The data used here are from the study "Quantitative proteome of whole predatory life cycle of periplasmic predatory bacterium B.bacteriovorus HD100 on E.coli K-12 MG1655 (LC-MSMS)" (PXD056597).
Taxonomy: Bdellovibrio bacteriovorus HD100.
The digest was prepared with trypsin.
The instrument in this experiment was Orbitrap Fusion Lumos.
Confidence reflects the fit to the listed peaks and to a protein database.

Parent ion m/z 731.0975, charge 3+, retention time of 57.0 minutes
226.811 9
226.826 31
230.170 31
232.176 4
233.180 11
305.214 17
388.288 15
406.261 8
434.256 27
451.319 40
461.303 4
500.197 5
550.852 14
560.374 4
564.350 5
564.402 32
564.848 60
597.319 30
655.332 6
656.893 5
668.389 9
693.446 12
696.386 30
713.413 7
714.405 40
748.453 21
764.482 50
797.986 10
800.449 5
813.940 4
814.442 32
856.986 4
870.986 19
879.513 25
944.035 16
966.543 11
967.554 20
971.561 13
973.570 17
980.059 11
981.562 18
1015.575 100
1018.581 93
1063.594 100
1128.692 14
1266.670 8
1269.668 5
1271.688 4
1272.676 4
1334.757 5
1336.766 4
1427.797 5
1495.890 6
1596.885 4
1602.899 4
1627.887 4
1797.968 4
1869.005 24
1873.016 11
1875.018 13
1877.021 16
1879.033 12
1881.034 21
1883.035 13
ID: (+304.21)-EYVK(+304.21)PSDAELK(+304.21)
Reliability: 0.99
PTMs: a TMTpro tag on the N-terminus, a TMTpro tag on K4 and a TMTpro tag on K11 | Theoretical neutral mass: 2190.2718 Da | Matched intensity: 51% | Bonds covered: 10 of 10 | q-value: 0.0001 | Organism: Bdellovibrio bacteriovorus | Order not shown by the fragments: none
Interpreted peaks: 305.214 -> whole tag, 406.261 -> a1, 434.256 -> b1, 451.319 -> y1, 500.197 -> internal-PSDAE, 564.402 -> y2, 564.848 -> b4^2+, 597.319 -> b2, 656.893 -> b6^2+, 668.389 -> a3, 693.446 -> y3, 696.386 -> b3, 714.405 -> b7^2+, 748.453 -> y8^2+, 764.482 -> y4, 797.986 -> y9^2+, 814.442 -> b9^2+, 870.986 -> b10^2+, 879.513 -> y5, 966.543 -> y6, 1063.594 -> y7, 1128.692 -> b4, 1427.797 -> b7, 1495.890 -> y8, 1627.887 -> b9